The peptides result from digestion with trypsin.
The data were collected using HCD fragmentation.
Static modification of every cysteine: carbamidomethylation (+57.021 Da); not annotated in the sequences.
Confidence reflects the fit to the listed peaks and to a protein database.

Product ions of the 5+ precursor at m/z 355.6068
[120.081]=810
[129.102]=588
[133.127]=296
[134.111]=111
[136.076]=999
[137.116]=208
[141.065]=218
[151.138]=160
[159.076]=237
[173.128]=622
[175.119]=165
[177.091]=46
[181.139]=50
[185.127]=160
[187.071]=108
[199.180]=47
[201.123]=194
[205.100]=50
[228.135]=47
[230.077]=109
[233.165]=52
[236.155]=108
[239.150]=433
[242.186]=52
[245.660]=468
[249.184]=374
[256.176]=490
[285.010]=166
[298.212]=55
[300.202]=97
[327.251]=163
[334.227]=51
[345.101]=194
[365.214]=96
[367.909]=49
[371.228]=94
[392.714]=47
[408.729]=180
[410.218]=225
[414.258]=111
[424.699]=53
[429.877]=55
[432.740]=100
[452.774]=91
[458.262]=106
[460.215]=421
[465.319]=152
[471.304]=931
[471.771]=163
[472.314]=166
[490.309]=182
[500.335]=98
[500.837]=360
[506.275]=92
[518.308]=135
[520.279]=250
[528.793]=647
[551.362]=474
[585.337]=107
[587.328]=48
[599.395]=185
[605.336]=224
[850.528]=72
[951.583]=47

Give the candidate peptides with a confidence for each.
VRVYSLNDDLKPAKR (prob. 0.99)

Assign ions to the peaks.
- b2-NH3^2, 120.081
- Imm-Y, 136.076
- int SL-CO, 173.128
- y1, 175.119
- int SL, 201.123
- int LN, 228.135
- int ND, 230.077
- y4^2, 236.155
- b2-NH3, 239.150
- int LK, 242.186
- b2, 256.176
- y5^2, 300.202
- a3, 327.251
- int NDD, 345.101
- y7^2, 414.258
- y4, 471.304
- y8^2, 471.771
- a4, 490.309
- int RVYS, 506.275
- b4, 518.308
- y9-NH3^2, 520.279
- y9^2, 528.793
- y10^2, 585.337
- b5-H2O, 587.328
- y5, 599.395
- b5, 605.336